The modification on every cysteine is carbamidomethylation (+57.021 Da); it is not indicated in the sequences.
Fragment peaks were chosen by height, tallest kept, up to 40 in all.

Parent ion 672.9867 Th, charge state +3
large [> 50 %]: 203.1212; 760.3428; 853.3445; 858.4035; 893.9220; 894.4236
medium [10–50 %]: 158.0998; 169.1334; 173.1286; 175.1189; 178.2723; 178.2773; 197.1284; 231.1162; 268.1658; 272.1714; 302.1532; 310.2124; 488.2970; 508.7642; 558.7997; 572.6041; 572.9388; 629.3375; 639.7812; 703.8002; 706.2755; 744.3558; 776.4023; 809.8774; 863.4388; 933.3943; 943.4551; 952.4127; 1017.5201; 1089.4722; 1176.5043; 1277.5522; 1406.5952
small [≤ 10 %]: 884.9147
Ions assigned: y1 +R 175.1189, y5 706.2755, y6 +F 853.3445, y7 +V 952.4127, y8 +H 1089.4722, y9 +S 1176.5043, y10 +T 1277.5522, y11 +E 1406.5952, y11^2 703.8002, y12^2 +L 760.3428, y13^2 +V 809.8774, y14^2 +P 858.4035, y14^3 572.6041, y15^2 +A 893.9220, y16^2 +V 943.4551, b2 +MV 231.1162, b3 +A 302.1532, y15-18^2 884.9147, a2 203.1212, int PV-28 169.1334, int PV 197.1284, int VAP 268.1658, int PVL 310.2124, y14^3 iso1 572.9388, y15^2 iso1 894.4236
Peptide: MVAPVLETSHVFCCPNR
Confidence: secure
Modifications: only the fixed ones | Monoisotopic mass: 2015.9380 Da | Explained intensity: 78% | Bonds covered: 13 of 16 | Observed mass: 2015.938 Da

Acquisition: The peptides result from digestion with trypsin. The mass spectrometer used for acquisition was Orbitrap Fusion Lumos.